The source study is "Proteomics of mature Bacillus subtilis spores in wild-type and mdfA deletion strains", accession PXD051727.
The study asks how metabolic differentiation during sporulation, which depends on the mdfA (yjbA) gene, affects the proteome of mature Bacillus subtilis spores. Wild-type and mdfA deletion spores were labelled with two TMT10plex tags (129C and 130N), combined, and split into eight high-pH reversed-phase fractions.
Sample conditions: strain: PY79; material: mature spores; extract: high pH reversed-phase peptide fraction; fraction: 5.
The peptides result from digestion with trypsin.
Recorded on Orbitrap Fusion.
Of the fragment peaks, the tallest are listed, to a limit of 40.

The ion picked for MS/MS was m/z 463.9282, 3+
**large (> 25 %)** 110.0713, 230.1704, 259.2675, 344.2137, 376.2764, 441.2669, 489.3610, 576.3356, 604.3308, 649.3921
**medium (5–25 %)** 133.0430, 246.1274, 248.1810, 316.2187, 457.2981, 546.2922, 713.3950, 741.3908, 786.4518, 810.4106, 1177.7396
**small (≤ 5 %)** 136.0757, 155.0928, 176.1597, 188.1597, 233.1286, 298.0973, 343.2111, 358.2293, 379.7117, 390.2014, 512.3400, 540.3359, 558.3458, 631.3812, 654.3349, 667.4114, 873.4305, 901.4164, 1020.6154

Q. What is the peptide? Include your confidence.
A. (tmt)-NPYHC(cam)LK(tmt), probability 0.99

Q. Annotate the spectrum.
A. {"344.21": "b1", "604.33": "b3", "110.07": "immonium H", "576.34": "a3", "649.39": "y3", "376.28": "y1", "230.17": "cleaved tag", "489.36": "y2", "441.27": "b2", "786.45": "y4", "741.39": "b4", "713.40": "a4", "316.22": "a1", "133.04": "immonium C(cam)", "901.42": "b5", "873.43": "a5", "136.08": "immonium Y", "298.10": "internal-HC(cam)", "631.38": "y3-H2O"}

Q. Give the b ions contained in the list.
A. b1, b2, b3, b4 and b5.